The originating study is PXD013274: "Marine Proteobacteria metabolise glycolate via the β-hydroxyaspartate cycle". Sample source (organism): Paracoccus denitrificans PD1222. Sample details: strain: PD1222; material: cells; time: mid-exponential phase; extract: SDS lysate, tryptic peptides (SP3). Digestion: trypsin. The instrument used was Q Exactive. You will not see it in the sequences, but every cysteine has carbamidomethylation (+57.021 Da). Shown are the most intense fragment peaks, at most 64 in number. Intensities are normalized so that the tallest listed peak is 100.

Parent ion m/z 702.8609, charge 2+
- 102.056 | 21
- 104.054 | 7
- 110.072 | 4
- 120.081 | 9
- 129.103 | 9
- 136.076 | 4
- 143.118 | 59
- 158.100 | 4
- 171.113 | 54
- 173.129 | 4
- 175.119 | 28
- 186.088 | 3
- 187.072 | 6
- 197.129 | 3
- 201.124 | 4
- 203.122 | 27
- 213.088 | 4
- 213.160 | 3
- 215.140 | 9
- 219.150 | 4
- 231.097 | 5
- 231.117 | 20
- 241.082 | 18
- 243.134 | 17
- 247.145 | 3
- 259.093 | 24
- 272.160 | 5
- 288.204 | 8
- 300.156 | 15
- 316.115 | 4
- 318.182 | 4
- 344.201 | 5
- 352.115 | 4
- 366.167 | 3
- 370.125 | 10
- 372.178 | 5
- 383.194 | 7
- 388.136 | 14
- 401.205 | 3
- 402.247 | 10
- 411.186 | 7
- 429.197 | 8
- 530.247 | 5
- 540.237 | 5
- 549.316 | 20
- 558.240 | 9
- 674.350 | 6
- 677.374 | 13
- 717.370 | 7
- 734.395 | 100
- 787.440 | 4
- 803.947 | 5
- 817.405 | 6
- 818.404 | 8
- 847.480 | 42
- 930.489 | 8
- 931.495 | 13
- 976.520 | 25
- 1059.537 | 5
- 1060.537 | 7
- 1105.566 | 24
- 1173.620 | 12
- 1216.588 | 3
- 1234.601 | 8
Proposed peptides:
1. GLEEEIGQFNIR	near certain
Modified residues: none
Error: +2.0 ppm
Intensity explained: 75%
Cleavages seen: 11 of 11
Species: Paracoccus denitrificans
Residues the ladder does not order: none
Marked peaks:
- 102.056 | 21 immonium E
- 104.054 | 7 ?
- 110.072 | 4 ?
- 120.081 | 9 immonium F
- 129.103 | 9 ?
- 136.076 | 4 ?
- 143.118 | 59 a2
- 158.100 | 4 ?
- 171.113 | 54 b2
- 173.129 | 4 ?
- 175.119 | 28 y1
- 186.088 | 3 internal GQ
- 187.072 | 6 ?
- 197.129 | 3 ?
- 201.124 | 4 ?
- 203.122 | 27 ?
- 213.088 | 4 ?
- 213.160 | 3 ?
- 215.140 | 9 internal LE-28
- 219.150 | 4 ?
- 231.097 | 5 internal EE-28
- 231.117 | 20 ?
- 241.082 | 18 internal EE-18
- 243.134 | 17 internal LE
- 247.145 | 3 ?
- 259.093 | 24 internal EE
- 272.160 | 5 a3
- 288.204 | 8 y2
- 300.156 | 15 b3
- 316.115 | 4 ?
- 318.182 | 4 ?
- 344.201 | 5 ?
- 352.115 | 4 ?
- 366.167 | 3 ?
- 370.125 | 10 internal EEE-18
- 372.178 | 5 internal LEE
- 383.194 | 7 ?
- 388.136 | 14 internal EEE
- 401.205 | 3 a4
- 402.247 | 10 y3
- 411.186 | 7 b4-18
- 429.197 | 8 b4
- 530.247 | 5 a5
- 540.237 | 5 ?
- 549.316 | 20 y4
- 558.240 | 9 b5
- 674.350 | 6 y11^2
- 677.374 | 13 y5
- 717.370 | 7 y6-17
- 734.395 | 100 y6
- 787.440 | 4 ?
- 803.947 | 5 ?
- 817.405 | 6 ?
- 818.404 | 8 ?
- 847.480 | 42 y7
- 930.489 | 8 ?
- 931.495 | 13 ?
- 976.520 | 25 y8
- 1059.537 | 5 ?
- 1060.537 | 7 ?
- 1105.566 | 24 y9
- 1173.620 | 12 ?
- 1216.588 | 3 y10-18
- 1234.601 | 8 y10